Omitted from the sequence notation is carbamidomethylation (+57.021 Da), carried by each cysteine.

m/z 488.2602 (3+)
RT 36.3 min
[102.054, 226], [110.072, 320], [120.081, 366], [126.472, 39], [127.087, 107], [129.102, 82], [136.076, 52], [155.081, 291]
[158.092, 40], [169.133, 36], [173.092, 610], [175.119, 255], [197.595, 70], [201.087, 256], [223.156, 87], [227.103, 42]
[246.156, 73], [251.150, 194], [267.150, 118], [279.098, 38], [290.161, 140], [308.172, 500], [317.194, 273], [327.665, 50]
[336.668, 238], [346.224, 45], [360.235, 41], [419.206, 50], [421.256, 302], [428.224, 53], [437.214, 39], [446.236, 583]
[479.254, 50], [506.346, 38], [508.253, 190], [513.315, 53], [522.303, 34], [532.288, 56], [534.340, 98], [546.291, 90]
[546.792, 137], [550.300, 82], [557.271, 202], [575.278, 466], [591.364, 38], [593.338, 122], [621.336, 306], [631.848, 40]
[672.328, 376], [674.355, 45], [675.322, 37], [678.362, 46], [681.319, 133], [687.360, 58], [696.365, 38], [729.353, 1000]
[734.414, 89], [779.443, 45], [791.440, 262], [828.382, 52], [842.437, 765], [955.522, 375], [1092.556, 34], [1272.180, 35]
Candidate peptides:
1. AEGIHLIGPEEAAR (prob. 99%)
Formula: C63H103N19O21; Calculated monoisotopic mass: 1461.7576 Da; Bond coverage: 12 of 13; Stretches of unproven order: G3-I4
Interpreted peaks:
[102.054, 226] "immonium E", [110.072, 320] "immonium H", [120.081, 366] "?", [126.472, 39] "?", [127.087, 107] "int(GP-CO)", [129.102, 82] "?", [136.076, 52] "?", [155.081, 291] "int(GP)"
[158.092, 40] "y1-NH3", [169.133, 36] "?", [173.092, 610] "a2", [175.119, 255] "y1", [197.595, 70] "?", [201.087, 256] "b2", [223.156, 87] "int(IH-CO)", [227.103, 42] "int(PE)"
[246.156, 73] "y2", [251.150, 194] "int(IH)", [267.150, 118] "?", [279.098, 38] "?", [290.161, 140] "?", [308.172, 500] "int(GIH)", [317.194, 273] "y3", [327.665, 50] "y6-H2O++"
[336.668, 238] "y6++", [346.224, 45] "?", [360.235, 41] "?", [419.206, 50] "?", [421.256, 302] "int(GIHL)", [428.224, 53] "y4-H2O", [437.214, 39] "int(EGIH)", [446.236, 583] "y4"
[479.254, 50] "?", [506.346, 38] "?", [508.253, 190] "b5", [513.315, 53] "?", [522.303, 34] "?", [532.288, 56] "?", [534.340, 98] "?", [546.291, 90] "?"
[546.792, 137] "y10++", [550.300, 82] "?", [557.271, 202] "y5-H2O", [575.278, 466] "y5", [591.364, 38] "?", [593.338, 122] "a6", [621.336, 306] "b6", [631.848, 40] "y12++"
[672.328, 376] "y6", [674.355, 45] "?", [675.322, 37] "?", [678.362, 46] "?", [681.319, 133] "?", [687.360, 58] "y13-H2O++", [696.365, 38] "y13++", [729.353, 1000] "y7"
[734.414, 89] "b7", [779.443, 45] "?", [791.440, 262] "b8", [828.382, 52] "?", [842.437, 765] "y8", [955.522, 375] "y9", [1092.556, 34] "?", [1272.180, 35] "?"

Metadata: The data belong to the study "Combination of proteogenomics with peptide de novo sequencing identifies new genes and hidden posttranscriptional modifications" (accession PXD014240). Taxon: Sordaria macrospora. Recorded for this sample: strain: R19027 (wild type); genotype: wild type; genome: PRJNA391581; material: mycelium; time: 7 days; medium: BMM liquid medium; method: trypsin digestion, pH 8. The protein sample was treated with trypsin for digestion.